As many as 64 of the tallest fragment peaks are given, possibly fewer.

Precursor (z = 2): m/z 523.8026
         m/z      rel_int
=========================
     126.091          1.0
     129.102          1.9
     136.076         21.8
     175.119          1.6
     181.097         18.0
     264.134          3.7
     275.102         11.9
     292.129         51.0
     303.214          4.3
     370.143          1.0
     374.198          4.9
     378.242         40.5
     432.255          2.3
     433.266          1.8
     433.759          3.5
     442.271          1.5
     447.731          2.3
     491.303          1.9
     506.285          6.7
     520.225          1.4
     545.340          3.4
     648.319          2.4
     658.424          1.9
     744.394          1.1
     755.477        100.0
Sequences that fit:
1) YQPLLEKR (very high, 99%)
Mods: none
Formula: C48H79N13O13
Intensity explained: 86%
Annotated peaks: 175.119 is y1, 303.214 is y2, 432.255 is y3, 545.340 is y4, 658.424 is y5, 755.477 is y6, 378.242 is y6^2, 442.271 is y7^2, 292.129 is b2, 744.394 is b6, 433.266 is y7-H2O^2, 433.759 is y7-NH3^2, 275.102 is b2-NH3, 264.134 is a2, 136.076 is Imm-Y

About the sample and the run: Sample conditions: run type: standard. MS2 fragmentation method: HCD. These are synthetic peptides, not a digest.